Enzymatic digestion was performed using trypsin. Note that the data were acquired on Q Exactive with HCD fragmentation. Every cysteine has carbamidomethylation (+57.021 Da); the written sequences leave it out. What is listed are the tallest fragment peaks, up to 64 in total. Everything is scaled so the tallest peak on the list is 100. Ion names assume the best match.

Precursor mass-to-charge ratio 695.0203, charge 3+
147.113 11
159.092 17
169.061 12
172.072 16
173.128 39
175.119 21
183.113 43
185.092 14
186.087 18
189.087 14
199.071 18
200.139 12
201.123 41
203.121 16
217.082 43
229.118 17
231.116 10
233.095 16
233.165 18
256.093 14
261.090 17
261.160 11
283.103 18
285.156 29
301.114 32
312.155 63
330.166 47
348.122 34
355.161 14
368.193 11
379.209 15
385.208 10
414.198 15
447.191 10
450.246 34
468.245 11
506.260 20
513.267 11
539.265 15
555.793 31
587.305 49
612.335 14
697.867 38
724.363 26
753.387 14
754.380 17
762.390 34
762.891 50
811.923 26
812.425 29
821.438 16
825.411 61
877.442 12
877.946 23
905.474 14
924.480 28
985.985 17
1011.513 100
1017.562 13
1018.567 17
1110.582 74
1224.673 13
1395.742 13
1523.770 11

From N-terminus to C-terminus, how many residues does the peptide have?
The peptide has 19 residues.

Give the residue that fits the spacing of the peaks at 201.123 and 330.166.
The residue matching the gap of 129.043 is glutamate (E), residue mass 129.043.

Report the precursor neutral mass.
Neutral mass: 2082.039 Da; formula: (m/z − 1.00728) × 3.

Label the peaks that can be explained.
175.12 = y1 +R; 379.21 = y3 +GF; 450.25 = y4 +A; 587.31 = y5 +H; 724.36 = y6 +H; 825.41 = y7 +T; 924.48 = y8 +V; 1011.51 = y9 +S; 506.26 = y9^2; 1110.58 = y10 +V; 555.79 = y10^2; 612.34 = y11^2 +I; 697.87 = y13^2 +GN; 1523.77 = y14 +E; 762.39 = y14^2; 811.92 = y15^2 +V; 877.44 = y16^2 +M; 201.12 = b2 +LS; 330.17 = b3 +E; 753.39 = y14-H2O^2; 183.11 = b2-H2O; 312.16 = b3-H2O; 173.13 = a2; 172.07 = internal-GN; 189.09 = internal-SE-CO; 199.07 = internal-SE-H2O; 203.12 = internal-MV-CO; 217.08 = internal-SE; 229.12 = internal-VE; 231.12 = internal-MV; 233.10 = internal-EM-CO; 261.09 = internal-EM; 283.10 = internal-EGN-H2O; 285.16 = internal-GNI; 301.11 = internal-EGN; 348.12 = internal-SEM; 414.20 = internal-EGNI; 447.19 = internal-SEMV; 762.89 = y14^2 13C; 812.43 = y15^2 13C; 877.95 = y16^2 13C

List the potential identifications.
1. LSEMVEGNIVSVTHHAGFR (prob. 99%)

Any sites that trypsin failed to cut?
Missed sites: 0.

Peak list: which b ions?
b2 and b3.

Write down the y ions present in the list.
y1, y3, y4, y5, y6, y7, y8, y9, y10, y11, y13, y14, y15 and y16.

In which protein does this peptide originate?
Pyruvate kinase C-terminal domain-containing protein (HA285_04700, A0A7J4MX47, Methanothermobacter thermautotrophicus), residues 48 to 66 (other genes whose proteins hold it: 1).